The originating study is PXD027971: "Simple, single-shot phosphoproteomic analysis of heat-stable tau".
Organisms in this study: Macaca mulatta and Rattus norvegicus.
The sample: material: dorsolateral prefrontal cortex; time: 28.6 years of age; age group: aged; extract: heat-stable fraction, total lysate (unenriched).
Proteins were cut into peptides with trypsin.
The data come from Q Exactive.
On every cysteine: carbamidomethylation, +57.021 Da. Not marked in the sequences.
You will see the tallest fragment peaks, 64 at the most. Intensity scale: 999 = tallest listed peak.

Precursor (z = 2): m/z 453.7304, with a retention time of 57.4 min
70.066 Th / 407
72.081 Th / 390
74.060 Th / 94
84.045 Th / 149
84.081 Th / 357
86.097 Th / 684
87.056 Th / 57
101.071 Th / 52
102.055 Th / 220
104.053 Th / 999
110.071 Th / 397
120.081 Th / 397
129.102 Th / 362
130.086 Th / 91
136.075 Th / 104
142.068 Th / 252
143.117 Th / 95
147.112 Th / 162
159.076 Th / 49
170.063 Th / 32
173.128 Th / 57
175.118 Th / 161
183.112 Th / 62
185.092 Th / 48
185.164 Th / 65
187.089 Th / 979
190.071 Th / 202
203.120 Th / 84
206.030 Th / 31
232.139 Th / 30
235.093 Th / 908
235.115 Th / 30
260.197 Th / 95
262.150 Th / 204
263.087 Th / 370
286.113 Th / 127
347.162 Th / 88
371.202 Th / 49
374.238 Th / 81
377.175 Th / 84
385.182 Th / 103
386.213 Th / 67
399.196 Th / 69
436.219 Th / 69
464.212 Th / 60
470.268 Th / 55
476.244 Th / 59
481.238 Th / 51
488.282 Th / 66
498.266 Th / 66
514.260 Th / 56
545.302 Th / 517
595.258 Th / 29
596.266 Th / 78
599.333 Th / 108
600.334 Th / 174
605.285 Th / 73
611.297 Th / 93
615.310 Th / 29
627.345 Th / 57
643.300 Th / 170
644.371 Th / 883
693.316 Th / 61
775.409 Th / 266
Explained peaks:
mz,ion
147.112,y1 +K
260.197,y2 +L
374.238,y3 +N
488.282,y4 +N
545.302,y5 +G
644.371,y6 +V
775.409,y7 +M
263.087,b2 +MM
129.102,y1-H2O
130.086,y1-NH3
470.268,y4-H2O
627.345,y6-NH3
235.093,a2
286.113,internal GNN
385.182,internal VGNN
399.196,internal GNNL
72.081,immonium V
84.081,immonium K-NH3
86.097,immonium L/I
87.056,immonium N
104.053,immonium M
First choice: MMVGNNLK [0.99]
Elemental formula: C37H67N11O11S2
Monoisotopic mass: 905.4463 Da
Explained intensity: 54%
Bond coverage: 7 of 7
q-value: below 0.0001
Precursor neutral mass: 905.446 Da
Residues whose order the peaks leave open: none